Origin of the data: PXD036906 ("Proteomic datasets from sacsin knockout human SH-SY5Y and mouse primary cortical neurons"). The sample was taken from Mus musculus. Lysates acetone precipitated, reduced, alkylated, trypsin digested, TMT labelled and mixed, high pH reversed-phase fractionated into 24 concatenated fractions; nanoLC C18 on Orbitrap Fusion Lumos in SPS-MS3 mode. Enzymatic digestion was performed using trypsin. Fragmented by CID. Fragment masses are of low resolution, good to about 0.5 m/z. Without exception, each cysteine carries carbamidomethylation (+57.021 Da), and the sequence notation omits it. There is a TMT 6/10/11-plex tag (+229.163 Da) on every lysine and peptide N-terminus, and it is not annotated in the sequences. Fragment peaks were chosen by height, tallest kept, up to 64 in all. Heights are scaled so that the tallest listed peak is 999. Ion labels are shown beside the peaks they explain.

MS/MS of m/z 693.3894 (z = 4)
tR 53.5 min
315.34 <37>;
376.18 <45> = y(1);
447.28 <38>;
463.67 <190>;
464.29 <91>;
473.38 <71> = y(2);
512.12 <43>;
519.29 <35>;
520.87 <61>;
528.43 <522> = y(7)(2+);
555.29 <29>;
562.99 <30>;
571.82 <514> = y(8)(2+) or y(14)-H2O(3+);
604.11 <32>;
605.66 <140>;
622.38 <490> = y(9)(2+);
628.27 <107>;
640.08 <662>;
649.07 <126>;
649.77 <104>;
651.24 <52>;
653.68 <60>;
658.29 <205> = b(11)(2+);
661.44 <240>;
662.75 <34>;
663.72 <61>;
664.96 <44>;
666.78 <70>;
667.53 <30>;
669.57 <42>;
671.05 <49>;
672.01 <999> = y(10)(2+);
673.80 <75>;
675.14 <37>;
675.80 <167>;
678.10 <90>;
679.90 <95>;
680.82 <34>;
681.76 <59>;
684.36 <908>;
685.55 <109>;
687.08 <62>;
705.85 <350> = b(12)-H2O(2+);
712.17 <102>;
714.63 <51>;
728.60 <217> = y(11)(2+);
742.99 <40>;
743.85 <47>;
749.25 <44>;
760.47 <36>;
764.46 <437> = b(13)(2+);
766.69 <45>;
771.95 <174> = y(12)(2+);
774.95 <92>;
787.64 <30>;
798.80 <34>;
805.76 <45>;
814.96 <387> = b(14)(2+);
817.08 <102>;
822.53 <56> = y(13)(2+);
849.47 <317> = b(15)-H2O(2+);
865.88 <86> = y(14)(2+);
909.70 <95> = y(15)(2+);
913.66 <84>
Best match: ADAPQIQSSTSLVTSEPVTRPK, very strong
Monoisotopic mass: 2769.5278 Da; Precursor mass error: +0.2 ppm; Intensity explained: 51%; Bond coverage: 11 of 21